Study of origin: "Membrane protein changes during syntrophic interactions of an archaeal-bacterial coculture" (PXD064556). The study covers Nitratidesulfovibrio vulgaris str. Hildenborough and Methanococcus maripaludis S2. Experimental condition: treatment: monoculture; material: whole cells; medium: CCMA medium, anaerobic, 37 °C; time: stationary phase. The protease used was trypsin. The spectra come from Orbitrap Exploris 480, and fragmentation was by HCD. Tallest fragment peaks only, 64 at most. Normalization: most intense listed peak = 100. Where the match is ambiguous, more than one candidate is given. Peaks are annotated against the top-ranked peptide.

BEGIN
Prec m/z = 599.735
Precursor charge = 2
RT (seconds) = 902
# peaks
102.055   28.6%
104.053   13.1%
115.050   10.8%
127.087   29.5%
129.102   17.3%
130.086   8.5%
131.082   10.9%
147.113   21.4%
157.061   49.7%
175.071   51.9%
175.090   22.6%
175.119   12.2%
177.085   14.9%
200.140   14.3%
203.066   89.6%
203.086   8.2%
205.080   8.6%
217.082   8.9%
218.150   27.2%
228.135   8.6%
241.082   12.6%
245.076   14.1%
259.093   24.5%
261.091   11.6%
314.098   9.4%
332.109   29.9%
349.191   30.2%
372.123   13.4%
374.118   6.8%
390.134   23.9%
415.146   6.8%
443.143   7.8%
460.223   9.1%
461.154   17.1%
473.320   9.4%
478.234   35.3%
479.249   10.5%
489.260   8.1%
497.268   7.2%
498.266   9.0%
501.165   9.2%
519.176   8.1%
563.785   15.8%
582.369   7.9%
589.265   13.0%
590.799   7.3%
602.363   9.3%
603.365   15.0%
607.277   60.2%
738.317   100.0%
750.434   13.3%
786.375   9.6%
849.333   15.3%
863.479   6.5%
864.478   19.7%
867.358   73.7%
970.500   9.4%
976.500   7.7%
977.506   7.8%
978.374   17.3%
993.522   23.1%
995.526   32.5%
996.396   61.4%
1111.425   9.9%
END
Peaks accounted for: 147.113 (y1 +K), 218.150 (y2 +A), 349.191 (y3 +M), 478.234 (y4 +E), 607.277 (y5 +E), 738.317 (y6 +M), 867.358 (y7 +E), 996.396 (y8 +E), 1111.425 (y9 +D), 203.066 (b2 +SD), 332.109 (b3 +E), 461.154 (b4 +E), 129.102 (y1-H2O), 130.086 (y1-NH3), 200.140 (y2-H2O), 460.223 (y4-H2O), 589.265 (y5-H2O), 314.098 (b3-H2O), 443.143 (b4-H2O), 175.071 (a2), 175.090 (int. MA-CO), 203.086 (int. MA), 217.082 (int. DE-CO), 241.082 (int. EE-H2O), 245.076 (int. DE), 259.093 (int. EE), 261.091 (int. EM), 372.123 (int. EEM-H2O), 374.118 (int. DEE), 390.134 (int. EEM), 519.176 (int. EEME), 102.055 (E immonium), 104.053 (M immonium)
Likeliest peptide: SDEEMEEMAK
Match confidence: 99%
Formula: C46H75N11O22S2; Theoretical neutral mass: 1197.4530 Da; Share of listed intensity explained: 68%; Backbone bonds with an ion: 9 of 9; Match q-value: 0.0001; Protein: ABC transporter ATP-binding protein (MMP1168, Q6LY25); Protein positions: 106-115